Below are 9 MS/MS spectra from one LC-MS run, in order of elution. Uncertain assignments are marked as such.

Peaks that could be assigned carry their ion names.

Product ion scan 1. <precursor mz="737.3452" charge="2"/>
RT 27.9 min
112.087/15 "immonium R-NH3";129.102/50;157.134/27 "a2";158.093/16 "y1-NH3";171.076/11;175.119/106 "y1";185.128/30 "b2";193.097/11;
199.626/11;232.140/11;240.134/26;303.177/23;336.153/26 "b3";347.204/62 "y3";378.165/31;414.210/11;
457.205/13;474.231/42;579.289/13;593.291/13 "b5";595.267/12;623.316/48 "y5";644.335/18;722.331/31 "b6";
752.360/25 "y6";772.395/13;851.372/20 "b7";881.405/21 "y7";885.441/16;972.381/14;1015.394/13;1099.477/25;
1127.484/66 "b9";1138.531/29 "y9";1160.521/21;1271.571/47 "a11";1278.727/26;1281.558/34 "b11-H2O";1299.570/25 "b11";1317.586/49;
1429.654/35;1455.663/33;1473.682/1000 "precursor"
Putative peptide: LAEKEEEFEATR with a sodium ion in place of a proton (+21.982 Da) (unlocalised) - high, 90%
Measured neutral mass: 1472.676 Da

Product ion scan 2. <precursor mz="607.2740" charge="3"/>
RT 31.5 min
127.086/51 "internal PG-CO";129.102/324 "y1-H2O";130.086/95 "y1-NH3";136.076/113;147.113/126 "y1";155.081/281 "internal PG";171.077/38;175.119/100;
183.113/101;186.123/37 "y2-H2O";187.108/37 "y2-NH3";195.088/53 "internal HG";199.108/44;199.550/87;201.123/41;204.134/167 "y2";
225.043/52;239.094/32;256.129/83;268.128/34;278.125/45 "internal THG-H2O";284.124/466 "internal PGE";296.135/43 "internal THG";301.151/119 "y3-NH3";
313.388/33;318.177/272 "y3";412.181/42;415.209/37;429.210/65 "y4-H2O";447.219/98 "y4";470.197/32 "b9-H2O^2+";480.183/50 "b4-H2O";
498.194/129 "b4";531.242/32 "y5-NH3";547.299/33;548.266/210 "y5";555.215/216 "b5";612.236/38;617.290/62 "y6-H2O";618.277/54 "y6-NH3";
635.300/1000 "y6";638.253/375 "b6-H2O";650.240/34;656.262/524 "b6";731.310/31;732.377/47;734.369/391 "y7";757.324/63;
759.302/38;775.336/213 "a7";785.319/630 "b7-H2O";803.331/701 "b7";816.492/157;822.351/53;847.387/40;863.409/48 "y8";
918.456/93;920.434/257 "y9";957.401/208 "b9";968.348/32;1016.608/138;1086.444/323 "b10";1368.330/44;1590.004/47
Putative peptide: (cam)-DSTHGTFPGEVSTENGK - moderate, 70%; or another sequence or form - very low, 30%
Measured neutral mass: 1818.800 Da

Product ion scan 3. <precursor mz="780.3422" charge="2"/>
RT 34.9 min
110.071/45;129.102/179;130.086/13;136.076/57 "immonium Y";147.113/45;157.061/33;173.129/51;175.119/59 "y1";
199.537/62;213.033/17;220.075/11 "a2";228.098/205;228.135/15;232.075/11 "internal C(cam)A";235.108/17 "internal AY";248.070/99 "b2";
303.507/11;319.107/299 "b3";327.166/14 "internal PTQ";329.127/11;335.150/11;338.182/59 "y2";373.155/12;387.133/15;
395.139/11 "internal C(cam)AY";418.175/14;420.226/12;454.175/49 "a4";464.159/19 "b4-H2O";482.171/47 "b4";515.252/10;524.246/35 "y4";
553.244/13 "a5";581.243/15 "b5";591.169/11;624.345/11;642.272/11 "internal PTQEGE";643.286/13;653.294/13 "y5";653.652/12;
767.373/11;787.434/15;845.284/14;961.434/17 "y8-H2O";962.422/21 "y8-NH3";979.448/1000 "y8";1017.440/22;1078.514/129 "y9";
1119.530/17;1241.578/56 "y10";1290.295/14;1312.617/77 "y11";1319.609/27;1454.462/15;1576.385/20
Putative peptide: SC(cam)AYVPTQEGEYR - very high, 99%
Calculated mass: 1558.6722 Da; Cleavages seen: 8 of 12; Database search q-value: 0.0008; Measured neutral mass: 1558.670 Da

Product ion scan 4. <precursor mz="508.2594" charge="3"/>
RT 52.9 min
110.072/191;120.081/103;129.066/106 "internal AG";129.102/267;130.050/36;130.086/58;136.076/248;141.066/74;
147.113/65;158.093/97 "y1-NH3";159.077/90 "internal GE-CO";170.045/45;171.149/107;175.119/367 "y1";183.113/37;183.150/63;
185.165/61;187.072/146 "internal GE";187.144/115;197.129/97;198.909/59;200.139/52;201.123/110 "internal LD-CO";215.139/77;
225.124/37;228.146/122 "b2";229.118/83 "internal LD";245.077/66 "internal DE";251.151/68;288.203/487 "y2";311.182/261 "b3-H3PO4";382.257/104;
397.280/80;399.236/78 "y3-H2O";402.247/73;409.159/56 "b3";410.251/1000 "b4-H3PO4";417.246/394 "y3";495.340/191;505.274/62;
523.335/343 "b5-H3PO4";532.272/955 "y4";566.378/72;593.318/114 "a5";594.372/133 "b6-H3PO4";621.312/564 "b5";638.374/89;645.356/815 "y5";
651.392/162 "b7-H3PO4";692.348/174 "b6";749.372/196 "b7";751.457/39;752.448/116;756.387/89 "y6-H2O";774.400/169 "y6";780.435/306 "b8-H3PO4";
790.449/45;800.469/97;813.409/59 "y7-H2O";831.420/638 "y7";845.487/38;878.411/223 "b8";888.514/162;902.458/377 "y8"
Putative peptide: RAT(ph)VLAGELDELR - very high, 99%
Calculated mass: 1521.7552 Da; Cleavages seen: 10 of 12; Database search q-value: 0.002; Measured neutral mass: 1521.756 Da

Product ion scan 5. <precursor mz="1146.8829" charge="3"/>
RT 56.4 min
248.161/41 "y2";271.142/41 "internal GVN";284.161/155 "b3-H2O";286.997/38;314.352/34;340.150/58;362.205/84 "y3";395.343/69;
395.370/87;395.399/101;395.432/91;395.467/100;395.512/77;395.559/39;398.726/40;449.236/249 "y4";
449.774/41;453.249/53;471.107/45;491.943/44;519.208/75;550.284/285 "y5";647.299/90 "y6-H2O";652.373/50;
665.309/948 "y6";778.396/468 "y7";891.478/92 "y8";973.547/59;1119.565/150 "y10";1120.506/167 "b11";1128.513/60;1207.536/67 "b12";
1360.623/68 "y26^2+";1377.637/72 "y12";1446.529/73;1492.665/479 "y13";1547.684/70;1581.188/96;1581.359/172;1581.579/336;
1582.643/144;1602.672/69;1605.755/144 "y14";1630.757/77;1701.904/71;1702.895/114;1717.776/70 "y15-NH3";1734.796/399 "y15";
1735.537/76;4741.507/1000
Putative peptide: TTVSSQDTSNVSGGVNGIEIDEENNLIDTSNTK - high, 90%
Calculated mass: 3437.5918 Da; Cleavages seen: 15 of 32; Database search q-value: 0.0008; Measured neutral mass: 3437.627 Da

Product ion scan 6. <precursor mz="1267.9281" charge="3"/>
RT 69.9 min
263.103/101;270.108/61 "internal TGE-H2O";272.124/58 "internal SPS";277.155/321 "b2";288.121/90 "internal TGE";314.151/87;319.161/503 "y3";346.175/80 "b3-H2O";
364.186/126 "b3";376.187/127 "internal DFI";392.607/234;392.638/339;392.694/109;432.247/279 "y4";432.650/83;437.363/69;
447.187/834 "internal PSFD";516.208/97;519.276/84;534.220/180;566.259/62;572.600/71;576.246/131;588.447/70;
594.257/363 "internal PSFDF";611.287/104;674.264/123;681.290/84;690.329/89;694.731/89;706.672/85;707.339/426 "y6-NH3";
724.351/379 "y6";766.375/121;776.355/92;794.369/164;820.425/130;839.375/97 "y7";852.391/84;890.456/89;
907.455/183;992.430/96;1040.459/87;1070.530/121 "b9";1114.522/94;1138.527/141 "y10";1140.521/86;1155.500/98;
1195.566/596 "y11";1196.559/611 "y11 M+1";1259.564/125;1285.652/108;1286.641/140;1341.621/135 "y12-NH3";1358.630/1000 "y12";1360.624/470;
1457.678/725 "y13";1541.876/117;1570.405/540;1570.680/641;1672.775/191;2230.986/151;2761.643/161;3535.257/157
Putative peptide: IYSPSFDFIITGETPTGSTDDVVYGGNKDYEIDGK via the M+1 peak - high, 90%
Calculated mass: 3799.7629 Da; Cleavages seen: 11 of 34; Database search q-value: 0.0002; Measured neutral mass: 3800.762 Da (M+1 peak)

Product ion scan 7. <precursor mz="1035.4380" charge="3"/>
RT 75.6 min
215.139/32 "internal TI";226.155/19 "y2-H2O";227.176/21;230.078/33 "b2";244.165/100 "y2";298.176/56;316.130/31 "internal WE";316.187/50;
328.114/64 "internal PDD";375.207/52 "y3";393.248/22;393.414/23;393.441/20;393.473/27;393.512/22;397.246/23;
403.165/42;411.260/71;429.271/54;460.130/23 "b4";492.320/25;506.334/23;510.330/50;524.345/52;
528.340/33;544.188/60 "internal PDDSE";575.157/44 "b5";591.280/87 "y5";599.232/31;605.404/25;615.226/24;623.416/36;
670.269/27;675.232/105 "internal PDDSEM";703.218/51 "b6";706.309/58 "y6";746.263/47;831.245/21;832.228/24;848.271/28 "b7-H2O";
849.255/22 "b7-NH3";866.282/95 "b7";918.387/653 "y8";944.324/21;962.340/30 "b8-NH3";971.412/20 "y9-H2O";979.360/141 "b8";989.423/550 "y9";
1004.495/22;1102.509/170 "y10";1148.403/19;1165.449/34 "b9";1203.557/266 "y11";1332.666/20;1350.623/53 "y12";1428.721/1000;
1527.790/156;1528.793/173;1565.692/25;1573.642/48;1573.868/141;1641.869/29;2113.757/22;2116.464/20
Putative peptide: NN(deam)DDDQYIWESSAGGTFTIAPDDSEMPK - moderate, 70%; or N(deam)NDDDQYIWESSAGGTFTIAPDDSEMPK - very low, 25%
The fragments leave the site open.
Measured neutral mass: 3103.292 Da

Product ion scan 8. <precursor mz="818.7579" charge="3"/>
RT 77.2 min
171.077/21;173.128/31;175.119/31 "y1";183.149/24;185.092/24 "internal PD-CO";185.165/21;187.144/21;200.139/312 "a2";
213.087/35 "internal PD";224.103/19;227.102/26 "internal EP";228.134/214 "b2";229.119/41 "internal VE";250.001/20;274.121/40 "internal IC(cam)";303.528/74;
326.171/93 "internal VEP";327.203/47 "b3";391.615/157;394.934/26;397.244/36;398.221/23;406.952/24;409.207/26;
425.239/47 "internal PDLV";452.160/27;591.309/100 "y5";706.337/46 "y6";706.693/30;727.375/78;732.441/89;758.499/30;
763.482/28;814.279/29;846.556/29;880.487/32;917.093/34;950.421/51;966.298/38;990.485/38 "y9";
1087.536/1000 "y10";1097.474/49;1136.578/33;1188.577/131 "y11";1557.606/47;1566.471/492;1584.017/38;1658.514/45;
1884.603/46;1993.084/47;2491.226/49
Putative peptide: (cam)-GLVEPDLVIC(cam)LTPGNLDELSSR - very low, 35%; or another sequence or form - moderate, 65%
Measured neutral mass: 2453.252 Da

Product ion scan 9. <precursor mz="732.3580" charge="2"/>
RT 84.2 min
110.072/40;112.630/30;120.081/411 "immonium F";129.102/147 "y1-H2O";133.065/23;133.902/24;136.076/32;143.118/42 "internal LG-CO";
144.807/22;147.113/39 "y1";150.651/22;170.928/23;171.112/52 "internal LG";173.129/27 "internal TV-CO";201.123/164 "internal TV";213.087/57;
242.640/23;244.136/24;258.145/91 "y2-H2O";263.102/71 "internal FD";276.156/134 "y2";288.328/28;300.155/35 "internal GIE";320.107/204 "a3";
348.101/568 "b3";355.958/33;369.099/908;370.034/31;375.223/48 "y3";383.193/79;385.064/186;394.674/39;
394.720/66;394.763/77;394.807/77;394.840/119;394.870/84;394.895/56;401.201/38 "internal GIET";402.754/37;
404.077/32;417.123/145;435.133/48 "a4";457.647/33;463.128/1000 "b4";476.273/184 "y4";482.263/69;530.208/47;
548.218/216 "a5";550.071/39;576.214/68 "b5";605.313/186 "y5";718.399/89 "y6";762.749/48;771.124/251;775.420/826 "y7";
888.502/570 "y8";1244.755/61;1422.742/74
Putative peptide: C(pyrocam)GFDILGIETVEK - moderate, 70%; or another sequence or form - very low, 30%
Measured neutral mass: 1462.701 Da

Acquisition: The sample was sourced from Schistosoma mansoni. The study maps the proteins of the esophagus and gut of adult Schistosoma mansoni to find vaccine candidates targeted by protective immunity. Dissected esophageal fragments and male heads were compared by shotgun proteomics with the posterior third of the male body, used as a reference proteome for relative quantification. Recorded for this sample: material: esophageal fragment; time: adult, 45 days after mouse infection. The digest was prepared with trypsin.